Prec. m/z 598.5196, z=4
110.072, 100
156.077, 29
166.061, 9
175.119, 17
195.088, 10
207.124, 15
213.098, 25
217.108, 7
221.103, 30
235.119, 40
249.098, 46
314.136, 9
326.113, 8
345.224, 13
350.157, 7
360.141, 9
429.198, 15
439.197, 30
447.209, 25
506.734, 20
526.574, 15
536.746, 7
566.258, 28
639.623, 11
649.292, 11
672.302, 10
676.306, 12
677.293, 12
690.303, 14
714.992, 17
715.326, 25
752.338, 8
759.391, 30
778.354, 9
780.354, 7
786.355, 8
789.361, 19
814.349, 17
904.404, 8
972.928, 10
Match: [-17.0265]-QHPHGHHPHGHHPHGHHPHGH
Match confidence: 0.99
Modified residues: cyclisation to pyroglutamate on the N-terminus; Calculated mass: 2390.0464 Da; Error: +1.2 ppm; Matched intensity: 76%; Observed mass: 2390.049 Da; Stretches of unproven order: Q1-H2, P3-H6, P8-H9, G10-H12, P13-H14, G15-H16
Ions assigned: 110.07: immonium H; 249.10: b2; 235.12: HP internal; 221.10: a2; 156.08: y1; 566.26: PHGHH internal; 447.21: y4; 715.33: y19+++ 13C; 213.10: y2; 506.73: y9++; 789.36: y14++; 814.35: b7; 714.99: y19+++; 207.12: HP-CO internal; 526.57: y14+++; 429.20: y4-H2O; 690.30: b12++; 677.29: b6; 649.29: a6; 195.09: y2-H2O; 672.30: y12++; 972.93: b17++; 778.35: y7; 786.36: a7; 904.40: b16++; 350.16: y3

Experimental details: The sample was sourced from Homo sapiens. Conditions of this sample: material: blood plasma. Fragment ions were generated by HCD.